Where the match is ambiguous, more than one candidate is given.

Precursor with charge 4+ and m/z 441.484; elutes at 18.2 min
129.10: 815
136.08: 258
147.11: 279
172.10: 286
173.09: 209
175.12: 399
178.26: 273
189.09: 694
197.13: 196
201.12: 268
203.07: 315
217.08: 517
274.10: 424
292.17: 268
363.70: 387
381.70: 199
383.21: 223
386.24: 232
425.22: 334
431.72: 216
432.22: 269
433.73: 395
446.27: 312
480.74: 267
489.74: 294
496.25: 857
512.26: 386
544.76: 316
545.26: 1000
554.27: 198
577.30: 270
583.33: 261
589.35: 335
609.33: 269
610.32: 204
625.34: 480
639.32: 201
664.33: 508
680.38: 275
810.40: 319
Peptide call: SKLSQLQESHLEAHR
Confidence: confident, 98%
PTMs: none
Monoisotopic mass: 1761.9122 Da
Intensity explained: 29%
Species: Mus musculus
Neutral mass: 1761.907 Da
Residues the ladder does not order: S1-Q5, L6-Q7, A13-H14
Ions assigned:
- 175.12: y1+
- 383.21: y3+
- 512.26: y4+
- 625.34: y5+
- 381.70: y6++
- 425.22: y7++
- 489.74: y8++
- 610.32: y10++
- 480.74: y8-H2O++
- 544.76: y9-H2O++
- 545.26: y9-NH3++

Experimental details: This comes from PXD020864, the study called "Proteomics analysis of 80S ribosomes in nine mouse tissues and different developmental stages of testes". The sample under study is from Mus musculus. Sample conditions: material: brain; time: adult; extract: 80S ribosome (monosome) proteins. The proteins had been digested by trypsin. Instrument: Orbitrap Fusion Lumos; fragmentation: HCD.